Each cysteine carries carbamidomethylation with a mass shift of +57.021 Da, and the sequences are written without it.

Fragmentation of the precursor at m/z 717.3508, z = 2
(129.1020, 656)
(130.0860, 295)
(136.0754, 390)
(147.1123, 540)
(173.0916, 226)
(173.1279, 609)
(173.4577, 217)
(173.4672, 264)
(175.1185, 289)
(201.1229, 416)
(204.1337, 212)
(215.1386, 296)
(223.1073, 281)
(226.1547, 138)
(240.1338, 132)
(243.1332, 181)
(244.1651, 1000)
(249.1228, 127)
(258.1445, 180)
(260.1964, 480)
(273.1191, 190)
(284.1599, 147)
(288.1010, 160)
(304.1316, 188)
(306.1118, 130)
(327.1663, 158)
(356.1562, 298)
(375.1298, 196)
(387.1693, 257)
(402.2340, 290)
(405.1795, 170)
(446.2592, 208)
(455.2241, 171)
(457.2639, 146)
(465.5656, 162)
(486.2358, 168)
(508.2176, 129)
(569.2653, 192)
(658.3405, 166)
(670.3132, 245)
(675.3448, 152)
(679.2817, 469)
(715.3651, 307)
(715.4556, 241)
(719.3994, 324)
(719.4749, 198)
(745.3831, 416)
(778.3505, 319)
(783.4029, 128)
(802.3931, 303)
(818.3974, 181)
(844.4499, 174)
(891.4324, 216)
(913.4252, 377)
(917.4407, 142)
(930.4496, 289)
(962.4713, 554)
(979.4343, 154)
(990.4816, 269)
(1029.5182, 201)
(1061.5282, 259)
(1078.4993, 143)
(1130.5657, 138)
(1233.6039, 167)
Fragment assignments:
a_2	129.1020
y_1	147.1123
y_2	260.1964
y_9-NH3	913.4252
y_7	715.3651
y_8	802.3931
y_1-NH3	130.0860
y_9	930.4496
b_4-H2O	387.1693
y_4	446.2592
y_10	1029.5182
int QSG	273.1191
b_3	304.1316
b_4	405.1795
b_5-H2O	486.2358
y_6	658.3405
int GM(ox)T-H2O	288.1010
y_11	1130.5657
b_3-CH4SO	240.1338
int GM(ox)T	306.1118
Call: VGM(ox)TVQSGPDADIK
Confidence in the match: 0.99
Other contenders: -
Mods: oxidation on M3
Precursor error: +0.2 ppm
Matched intensity: 32%

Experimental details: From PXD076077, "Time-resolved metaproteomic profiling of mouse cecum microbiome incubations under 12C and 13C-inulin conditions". Digested with trypsin. Spectra were recorded on Orbitrap Fusion using HCD fragmentation.